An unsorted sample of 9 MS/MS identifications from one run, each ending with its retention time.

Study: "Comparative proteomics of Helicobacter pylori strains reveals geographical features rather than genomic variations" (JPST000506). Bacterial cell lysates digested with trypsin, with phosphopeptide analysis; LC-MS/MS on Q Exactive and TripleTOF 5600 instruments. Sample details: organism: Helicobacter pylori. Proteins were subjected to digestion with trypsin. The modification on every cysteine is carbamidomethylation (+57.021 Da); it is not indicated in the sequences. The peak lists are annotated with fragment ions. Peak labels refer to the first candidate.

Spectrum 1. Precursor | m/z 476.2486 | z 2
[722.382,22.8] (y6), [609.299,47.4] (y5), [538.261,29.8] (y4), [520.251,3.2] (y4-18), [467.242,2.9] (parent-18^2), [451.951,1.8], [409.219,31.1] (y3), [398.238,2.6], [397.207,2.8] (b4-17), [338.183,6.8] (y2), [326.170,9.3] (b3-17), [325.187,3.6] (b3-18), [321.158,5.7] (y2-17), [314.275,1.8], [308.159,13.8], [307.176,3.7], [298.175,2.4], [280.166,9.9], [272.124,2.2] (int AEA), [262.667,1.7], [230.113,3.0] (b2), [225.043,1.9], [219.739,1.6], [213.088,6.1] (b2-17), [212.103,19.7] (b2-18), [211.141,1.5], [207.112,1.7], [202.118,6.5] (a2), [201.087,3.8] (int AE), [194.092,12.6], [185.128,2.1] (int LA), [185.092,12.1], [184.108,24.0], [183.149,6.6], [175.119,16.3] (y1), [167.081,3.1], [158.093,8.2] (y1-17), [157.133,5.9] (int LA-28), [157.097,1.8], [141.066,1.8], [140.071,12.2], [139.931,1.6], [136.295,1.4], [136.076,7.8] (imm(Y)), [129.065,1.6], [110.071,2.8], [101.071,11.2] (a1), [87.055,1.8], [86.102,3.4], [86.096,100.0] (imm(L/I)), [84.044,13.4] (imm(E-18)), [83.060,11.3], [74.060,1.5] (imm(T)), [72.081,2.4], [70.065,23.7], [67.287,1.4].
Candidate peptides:
  QTLAEAYR (prob. 0.99)
RT: 42.9 min

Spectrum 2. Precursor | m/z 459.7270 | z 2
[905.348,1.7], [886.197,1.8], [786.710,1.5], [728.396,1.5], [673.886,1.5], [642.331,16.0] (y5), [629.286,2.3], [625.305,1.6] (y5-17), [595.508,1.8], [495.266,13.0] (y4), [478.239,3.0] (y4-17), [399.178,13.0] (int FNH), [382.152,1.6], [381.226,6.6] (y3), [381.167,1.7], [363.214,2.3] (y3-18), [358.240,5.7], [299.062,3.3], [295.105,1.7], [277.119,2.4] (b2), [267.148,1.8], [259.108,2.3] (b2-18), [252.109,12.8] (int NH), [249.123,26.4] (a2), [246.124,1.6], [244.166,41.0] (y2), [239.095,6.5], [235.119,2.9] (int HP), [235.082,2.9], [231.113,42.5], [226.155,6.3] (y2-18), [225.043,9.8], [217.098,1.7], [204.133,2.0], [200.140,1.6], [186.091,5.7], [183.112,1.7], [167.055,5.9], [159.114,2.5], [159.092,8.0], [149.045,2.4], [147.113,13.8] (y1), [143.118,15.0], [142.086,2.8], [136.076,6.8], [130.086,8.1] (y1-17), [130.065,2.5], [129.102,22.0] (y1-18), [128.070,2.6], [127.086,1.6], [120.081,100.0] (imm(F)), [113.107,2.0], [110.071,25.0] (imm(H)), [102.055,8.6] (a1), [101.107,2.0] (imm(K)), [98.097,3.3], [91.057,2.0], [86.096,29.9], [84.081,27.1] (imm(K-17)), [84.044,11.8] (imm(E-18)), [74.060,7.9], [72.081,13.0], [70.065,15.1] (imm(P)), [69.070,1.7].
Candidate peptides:
  EFFNHPK (prob. 0.99)
RT: 26.4 min

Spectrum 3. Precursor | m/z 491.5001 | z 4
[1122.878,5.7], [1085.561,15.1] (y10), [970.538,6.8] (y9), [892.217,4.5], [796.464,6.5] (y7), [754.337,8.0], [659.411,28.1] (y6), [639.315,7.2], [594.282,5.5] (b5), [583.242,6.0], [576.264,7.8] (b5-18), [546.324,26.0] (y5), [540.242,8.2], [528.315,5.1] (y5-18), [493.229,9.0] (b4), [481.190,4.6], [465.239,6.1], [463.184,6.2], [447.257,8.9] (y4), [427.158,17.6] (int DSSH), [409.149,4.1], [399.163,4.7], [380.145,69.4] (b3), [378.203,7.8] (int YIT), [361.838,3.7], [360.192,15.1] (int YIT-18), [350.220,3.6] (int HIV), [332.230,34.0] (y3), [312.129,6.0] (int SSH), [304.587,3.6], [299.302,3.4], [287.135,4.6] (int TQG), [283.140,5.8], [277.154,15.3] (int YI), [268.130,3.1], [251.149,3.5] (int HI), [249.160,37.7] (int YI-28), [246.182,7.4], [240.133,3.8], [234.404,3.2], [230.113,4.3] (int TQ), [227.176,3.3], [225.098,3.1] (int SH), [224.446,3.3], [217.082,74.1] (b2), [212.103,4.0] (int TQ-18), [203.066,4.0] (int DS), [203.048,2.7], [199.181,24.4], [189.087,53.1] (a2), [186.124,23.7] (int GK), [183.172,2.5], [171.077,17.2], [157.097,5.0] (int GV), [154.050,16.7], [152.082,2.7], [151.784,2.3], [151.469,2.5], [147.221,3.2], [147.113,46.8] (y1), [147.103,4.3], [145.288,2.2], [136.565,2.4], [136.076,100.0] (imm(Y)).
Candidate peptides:
  SEYITQGVDSSHIVDGKK (prob. 0.99)
RT: 97.0 min

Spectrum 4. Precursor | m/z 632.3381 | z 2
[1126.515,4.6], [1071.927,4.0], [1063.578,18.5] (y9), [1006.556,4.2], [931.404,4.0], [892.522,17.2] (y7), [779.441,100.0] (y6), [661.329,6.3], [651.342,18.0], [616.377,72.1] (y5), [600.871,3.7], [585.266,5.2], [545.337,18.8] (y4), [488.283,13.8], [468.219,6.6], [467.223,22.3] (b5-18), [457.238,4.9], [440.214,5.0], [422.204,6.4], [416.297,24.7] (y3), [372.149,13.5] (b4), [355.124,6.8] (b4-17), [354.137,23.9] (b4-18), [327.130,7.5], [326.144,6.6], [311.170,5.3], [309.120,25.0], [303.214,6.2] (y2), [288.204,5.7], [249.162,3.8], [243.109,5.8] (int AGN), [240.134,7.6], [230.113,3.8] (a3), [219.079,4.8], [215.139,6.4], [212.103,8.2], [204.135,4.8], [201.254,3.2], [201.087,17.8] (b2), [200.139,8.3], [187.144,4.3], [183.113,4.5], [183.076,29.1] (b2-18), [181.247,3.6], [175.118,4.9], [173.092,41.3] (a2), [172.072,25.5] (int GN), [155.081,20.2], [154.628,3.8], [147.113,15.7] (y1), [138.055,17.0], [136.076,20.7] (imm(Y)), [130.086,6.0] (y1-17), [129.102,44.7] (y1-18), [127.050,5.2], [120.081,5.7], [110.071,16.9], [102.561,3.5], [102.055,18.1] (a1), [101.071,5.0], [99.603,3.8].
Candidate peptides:
  EAGNLYAELRK (prob. 0.99)
RT: 103.9 min

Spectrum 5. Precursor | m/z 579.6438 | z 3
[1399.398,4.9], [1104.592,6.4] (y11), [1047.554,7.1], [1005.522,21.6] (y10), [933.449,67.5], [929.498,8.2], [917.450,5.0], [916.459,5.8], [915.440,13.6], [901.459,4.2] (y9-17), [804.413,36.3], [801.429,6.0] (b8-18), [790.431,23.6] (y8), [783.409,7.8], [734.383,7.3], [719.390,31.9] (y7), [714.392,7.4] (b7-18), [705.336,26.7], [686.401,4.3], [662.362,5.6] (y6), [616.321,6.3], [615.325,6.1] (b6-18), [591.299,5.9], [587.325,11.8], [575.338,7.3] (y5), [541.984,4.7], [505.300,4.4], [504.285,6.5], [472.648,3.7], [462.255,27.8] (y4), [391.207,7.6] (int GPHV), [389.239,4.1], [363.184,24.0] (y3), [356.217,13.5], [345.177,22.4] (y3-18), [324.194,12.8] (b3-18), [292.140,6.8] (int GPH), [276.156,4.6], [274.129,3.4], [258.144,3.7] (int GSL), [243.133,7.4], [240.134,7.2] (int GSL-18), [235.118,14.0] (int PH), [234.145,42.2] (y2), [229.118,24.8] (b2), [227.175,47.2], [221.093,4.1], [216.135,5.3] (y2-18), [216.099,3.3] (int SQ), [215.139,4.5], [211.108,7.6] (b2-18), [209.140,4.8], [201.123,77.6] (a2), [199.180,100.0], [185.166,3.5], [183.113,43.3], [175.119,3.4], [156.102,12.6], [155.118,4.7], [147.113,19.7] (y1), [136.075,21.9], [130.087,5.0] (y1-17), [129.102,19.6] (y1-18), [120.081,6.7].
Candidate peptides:
  EVLGPHVSQAGSLVESK (prob. 0.99)
RT: 116.3 min

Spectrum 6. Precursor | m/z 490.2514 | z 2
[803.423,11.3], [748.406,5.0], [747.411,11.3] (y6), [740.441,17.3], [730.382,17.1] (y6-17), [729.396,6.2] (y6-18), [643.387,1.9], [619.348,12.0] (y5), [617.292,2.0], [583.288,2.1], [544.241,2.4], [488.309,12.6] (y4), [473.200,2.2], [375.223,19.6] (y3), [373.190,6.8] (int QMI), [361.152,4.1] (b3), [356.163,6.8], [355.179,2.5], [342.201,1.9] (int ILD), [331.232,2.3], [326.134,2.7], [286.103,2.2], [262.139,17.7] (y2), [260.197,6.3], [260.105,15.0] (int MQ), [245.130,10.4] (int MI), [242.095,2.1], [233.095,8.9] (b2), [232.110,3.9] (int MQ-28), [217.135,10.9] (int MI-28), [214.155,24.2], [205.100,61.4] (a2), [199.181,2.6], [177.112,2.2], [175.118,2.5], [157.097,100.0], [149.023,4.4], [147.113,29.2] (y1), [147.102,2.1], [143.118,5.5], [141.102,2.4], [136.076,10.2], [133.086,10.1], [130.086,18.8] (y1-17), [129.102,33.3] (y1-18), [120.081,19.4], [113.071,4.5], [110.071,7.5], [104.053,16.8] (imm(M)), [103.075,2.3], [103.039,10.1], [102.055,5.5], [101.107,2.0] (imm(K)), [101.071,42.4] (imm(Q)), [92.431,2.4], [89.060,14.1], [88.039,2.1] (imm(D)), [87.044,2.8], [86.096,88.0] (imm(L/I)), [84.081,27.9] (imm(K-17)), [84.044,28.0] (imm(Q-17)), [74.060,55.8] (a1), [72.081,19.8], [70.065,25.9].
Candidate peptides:
  TMQMILDK (prob. 0.99)
RT: 117.3 min

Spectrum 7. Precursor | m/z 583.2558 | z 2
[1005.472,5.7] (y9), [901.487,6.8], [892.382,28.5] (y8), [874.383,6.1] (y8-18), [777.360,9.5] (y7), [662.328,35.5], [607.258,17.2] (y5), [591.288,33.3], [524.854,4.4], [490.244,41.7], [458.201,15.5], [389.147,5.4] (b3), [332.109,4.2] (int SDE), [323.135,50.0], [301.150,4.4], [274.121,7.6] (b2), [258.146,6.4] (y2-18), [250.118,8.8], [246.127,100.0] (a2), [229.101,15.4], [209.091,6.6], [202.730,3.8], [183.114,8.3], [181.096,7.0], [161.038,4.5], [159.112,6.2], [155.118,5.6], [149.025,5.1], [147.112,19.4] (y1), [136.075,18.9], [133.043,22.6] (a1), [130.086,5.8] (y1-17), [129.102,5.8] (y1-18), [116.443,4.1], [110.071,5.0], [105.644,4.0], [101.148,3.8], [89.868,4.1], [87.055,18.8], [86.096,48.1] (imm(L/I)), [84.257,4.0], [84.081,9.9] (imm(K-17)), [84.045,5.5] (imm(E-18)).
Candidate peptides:
  CLDGLSDEEK (prob. 0.99)
RT: 61.1 min

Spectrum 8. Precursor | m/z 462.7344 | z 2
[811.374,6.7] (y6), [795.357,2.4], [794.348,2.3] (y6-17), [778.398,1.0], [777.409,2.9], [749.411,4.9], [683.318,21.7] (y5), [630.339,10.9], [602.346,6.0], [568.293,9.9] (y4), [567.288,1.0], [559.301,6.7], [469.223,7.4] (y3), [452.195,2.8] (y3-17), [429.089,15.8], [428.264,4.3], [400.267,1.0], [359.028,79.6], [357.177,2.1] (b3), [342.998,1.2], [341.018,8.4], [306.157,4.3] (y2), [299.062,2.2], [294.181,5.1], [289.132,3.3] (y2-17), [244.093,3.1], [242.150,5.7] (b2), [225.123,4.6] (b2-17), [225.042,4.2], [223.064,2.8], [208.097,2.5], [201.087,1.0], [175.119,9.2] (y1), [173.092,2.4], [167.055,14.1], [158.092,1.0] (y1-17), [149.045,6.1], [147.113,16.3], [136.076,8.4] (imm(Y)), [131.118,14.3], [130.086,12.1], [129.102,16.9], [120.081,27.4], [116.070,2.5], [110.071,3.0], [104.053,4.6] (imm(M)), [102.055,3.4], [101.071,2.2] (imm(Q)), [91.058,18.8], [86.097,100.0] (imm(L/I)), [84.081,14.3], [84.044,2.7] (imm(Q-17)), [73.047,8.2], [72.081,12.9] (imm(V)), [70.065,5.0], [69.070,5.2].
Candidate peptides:
  IQDVYMR (prob. 0.99)
RT: 63.3 min

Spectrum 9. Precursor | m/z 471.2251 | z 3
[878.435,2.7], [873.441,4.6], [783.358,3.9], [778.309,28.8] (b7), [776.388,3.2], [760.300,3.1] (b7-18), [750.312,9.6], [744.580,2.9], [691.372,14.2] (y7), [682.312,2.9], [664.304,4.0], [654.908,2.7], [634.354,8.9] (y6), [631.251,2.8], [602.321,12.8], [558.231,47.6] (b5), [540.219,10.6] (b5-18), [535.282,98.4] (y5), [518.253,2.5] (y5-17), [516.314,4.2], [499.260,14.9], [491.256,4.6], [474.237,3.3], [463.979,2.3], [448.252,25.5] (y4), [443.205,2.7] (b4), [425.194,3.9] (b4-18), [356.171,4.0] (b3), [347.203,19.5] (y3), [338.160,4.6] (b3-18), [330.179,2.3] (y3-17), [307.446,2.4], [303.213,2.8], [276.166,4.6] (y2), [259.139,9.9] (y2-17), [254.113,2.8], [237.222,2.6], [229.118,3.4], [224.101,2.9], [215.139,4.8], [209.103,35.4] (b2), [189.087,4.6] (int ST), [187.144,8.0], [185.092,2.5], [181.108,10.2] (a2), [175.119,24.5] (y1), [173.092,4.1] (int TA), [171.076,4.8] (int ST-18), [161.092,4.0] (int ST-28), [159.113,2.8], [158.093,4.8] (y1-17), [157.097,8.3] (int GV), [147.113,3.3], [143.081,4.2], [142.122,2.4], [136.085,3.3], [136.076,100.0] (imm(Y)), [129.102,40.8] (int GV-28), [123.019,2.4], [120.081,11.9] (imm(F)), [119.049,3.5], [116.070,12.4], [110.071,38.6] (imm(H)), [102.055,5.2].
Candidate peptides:
  HAFSDYGVSTATR (prob. 0.99)
RT: 83.8 min